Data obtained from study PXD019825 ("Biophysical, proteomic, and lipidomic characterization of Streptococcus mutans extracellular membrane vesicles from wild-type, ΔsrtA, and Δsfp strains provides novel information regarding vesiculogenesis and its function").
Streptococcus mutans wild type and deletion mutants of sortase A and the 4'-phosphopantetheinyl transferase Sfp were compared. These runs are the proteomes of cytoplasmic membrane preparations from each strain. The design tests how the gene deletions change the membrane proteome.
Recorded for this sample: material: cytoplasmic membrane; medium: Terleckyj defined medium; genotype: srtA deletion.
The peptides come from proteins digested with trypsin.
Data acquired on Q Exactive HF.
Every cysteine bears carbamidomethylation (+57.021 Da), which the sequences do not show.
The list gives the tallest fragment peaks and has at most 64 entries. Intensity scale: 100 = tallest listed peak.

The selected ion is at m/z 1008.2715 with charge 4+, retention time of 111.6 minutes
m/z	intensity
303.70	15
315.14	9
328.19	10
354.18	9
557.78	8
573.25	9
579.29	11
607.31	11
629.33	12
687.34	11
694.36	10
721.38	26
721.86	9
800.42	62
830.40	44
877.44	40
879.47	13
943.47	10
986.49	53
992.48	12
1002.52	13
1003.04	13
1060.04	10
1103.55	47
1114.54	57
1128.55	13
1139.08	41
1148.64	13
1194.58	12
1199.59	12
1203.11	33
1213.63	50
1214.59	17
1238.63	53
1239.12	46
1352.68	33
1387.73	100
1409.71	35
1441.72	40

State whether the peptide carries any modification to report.
None.

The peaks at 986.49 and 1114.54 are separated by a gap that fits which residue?
That is a gap of 128.05, so it matches glutamine (Q) (residue mass 128.06).

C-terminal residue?
Arginine [R].

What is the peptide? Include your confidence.
#1 KVSDEQLWQVLDIAQASDFVNQKPGKLDAQVEAFGR (confidence 0.99)

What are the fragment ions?
internal WQ at 315.14, internal VLD at 328.19, b9²⁺ at 557.78, y5 at 579.29, b10²⁺ at 607.31, b6 at 687.34, y13²⁺ at 694.36, b12²⁺ at 721.38, b7 at 800.42, y8 at 877.44, y16²⁺ at 879.47, b8 at 986.49, y9 at 992.48, y18²⁺ at 1002.52, y19²⁺ at 1060.04, y20²⁺ at 1103.55, b9 at 1114.54, b20-NH3²⁺ at 1128.55, y21²⁺ at 1139.08, y22-NH3²⁺ at 1194.58, y22²⁺ at 1203.11, b10 at 1213.63, y23²⁺ at 1238.63, y25²⁺ at 1352.68, y13 at 1387.73, b12 at 1441.72

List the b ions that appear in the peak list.
b6, b7, b8, b9, b10 and b12.

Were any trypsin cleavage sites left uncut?
2 altogether: after K1 and K26.